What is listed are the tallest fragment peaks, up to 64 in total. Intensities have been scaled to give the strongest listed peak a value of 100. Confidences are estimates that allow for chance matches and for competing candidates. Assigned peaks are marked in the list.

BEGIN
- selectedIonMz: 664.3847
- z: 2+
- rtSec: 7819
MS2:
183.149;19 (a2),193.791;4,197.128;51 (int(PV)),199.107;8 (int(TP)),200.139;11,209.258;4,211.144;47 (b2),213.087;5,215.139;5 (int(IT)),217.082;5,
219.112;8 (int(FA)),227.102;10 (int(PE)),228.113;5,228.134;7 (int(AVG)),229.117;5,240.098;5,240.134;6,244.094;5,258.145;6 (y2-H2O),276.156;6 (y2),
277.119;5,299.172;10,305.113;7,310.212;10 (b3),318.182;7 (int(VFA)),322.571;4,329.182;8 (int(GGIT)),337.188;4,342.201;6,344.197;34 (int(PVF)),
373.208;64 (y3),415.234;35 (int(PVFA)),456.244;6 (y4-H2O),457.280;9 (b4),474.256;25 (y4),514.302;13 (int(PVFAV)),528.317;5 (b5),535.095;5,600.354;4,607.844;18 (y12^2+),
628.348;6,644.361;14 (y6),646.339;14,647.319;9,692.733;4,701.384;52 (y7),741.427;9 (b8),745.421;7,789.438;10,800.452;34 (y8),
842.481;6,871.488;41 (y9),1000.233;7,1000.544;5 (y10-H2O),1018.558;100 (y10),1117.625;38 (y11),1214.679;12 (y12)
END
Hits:
  IPVFAVGGITPEK, 99%
Formula: C63H102N14O17 | Theoretical neutral mass: 1326.7547 Da | Share of listed intensity explained: 81% | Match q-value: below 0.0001 | From protein: Thiamine-phosphate pyrophosphorylase, putative (CT1174, Q8KD80) | Taxon: Chlorobaculum tepidum | Precursor neutral mass: 1326.755 Da

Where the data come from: The sample was obtained from Chlorobaculum tepidum TLS. Conditions of this sample: material: whole cell lysate; time: 20 hours post incubation. Protein digestion was performed with trypsin. The peptide ions were fragmented by HCD.